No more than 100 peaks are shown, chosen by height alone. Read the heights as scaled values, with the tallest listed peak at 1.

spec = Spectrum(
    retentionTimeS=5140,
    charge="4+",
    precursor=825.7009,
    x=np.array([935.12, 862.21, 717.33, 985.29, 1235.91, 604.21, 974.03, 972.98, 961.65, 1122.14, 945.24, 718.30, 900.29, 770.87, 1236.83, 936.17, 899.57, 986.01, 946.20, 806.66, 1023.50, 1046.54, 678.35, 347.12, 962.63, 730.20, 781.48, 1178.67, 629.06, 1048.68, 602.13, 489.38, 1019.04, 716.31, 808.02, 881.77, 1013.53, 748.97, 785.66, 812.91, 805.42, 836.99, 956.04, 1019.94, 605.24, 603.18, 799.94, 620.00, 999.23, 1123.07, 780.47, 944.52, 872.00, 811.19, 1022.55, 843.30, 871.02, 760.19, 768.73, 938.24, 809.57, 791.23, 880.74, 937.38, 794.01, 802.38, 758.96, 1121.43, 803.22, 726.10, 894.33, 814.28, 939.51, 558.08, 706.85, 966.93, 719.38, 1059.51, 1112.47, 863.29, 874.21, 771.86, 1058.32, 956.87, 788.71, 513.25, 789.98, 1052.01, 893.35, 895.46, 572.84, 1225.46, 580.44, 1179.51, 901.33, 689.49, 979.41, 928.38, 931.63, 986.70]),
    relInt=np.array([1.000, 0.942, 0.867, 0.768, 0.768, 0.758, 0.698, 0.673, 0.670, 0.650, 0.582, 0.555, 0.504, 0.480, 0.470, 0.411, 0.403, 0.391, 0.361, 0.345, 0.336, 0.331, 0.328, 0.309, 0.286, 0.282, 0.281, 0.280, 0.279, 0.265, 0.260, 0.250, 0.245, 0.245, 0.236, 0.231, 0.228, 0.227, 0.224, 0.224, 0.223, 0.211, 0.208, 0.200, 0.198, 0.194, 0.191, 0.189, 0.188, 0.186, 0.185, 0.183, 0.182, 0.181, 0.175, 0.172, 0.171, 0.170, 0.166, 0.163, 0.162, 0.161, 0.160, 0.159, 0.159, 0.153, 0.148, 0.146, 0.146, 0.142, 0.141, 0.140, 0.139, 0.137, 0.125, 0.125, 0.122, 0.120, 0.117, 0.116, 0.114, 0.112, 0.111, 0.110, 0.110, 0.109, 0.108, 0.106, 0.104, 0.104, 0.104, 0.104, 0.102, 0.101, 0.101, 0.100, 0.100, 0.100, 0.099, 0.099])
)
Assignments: 347.12 y3, 489.38 y5, 604.21 y6, 717.33 y7, 945.24 y9, 1058.32 y10, 880.74 y16²⁺, 944.52 y18²⁺, 972.98 y19²⁺, 1022.55 y20²⁺, 513.25 b5, 939.51 b9, 678.35 b13²⁺, 706.85 b14²⁺, 770.87 b16²⁺, 814.28 b17²⁺, 871.02 b18²⁺, 935.12 b19²⁺, 1121.43 b22²⁺, 1235.91 b24²⁺, 899.57 b26³⁺, 961.65 b28³⁺, 985.29 b29³⁺, 605.24 y6 iso1, 946.20 y9 iso1
Best match: ELAAKPDVDGFLVGGASLKPEFIDIIN[Deamidated]AATVK - highly likely, 95%
Modifications: deamidation on N27 | Monoisotopic mass: 3298.7701 Da | Precursor error: +1.3 ppm | Matched intensity: 38% | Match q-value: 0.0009 | Order taken from the database: E1-K5, P6-D9, G10-L12, G15-A16, P20-F22, T30-K32

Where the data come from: The peptides result from digestion with trypsin. Precursor fragmentation: CID. The fragment scans are low resolution (about ±0.5 m/z).